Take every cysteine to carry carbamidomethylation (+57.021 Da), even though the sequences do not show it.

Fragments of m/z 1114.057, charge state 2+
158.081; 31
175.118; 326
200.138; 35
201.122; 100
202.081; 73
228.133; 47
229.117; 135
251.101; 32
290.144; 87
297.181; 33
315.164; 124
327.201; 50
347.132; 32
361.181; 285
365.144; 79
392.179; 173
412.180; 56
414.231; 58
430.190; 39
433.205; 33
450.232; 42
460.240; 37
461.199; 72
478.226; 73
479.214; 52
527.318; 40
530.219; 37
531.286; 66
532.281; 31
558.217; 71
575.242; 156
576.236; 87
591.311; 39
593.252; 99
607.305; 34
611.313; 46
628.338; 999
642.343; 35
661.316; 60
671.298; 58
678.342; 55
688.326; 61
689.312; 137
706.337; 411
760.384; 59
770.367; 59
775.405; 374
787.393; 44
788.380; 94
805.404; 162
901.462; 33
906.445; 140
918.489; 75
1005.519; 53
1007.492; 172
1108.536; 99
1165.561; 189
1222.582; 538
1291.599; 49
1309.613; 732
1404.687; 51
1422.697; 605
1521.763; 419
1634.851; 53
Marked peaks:
175.12 → y(1)
200.14 → int(NI-CO)
201.12 → a(2)
202.08 → int(SN)
228.13 → int(NI)
229.12 → b(2)
251.10 → int(YS)
290.14 → y(2)
315.16 → int(SNI)
327.20 → int(NIV)
347.13 → int(YSN-H2O)
361.18 → y(3)
365.14 → int(YSN)
392.18 → b(3)
414.23 → int(SNIV)
461.20 → b(4)-H2O
478.23 → int(LYSN)
479.21 → b(4)
531.29 → y(5)
575.24 → b(5)-H2O
593.25 → b(5)
611.31 → y(6)-NH3
628.34 → y(6)
678.34 → a(6)
688.33 → b(6)-H2O
689.31 → b(6)-NH3
706.34 → b(6)
775.41 → y(7)
787.39 → b(7)-H2O
788.38 → b(7)-NH3
805.40 → b(7)
901.46 → b(8)-NH3
906.45 → y(8)
918.49 → b(8)
1005.52 → b(9)
1007.49 → y(9)
1108.54 → y(10)
1165.56 → y(11)
1222.58 → y(12)
1291.60 → y(13)-H2O
1309.61 → y(13)
1404.69 → y(14)-H2O
1422.70 → y(14)
1521.76 → y(15)
1634.85 → y(16)
Candidate: DLYSNIVLSGGTTMFPGIADR (99%)
PTMs: none; Monoisotopic mass: 2226.0991 Da; Matched intensity: 90%; Cleavages seen: 18 of 20; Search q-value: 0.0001; Order not shown by the fragments: D1-L2, G17-I18

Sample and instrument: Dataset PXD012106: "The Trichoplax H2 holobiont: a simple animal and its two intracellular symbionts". The specimen is from Trichoplax sp. H2. Sample details: material: whole animals. Proteins were subjected to digestion with trypsin. Acquisition details: instrument Q Exactive, fragmentation HCD.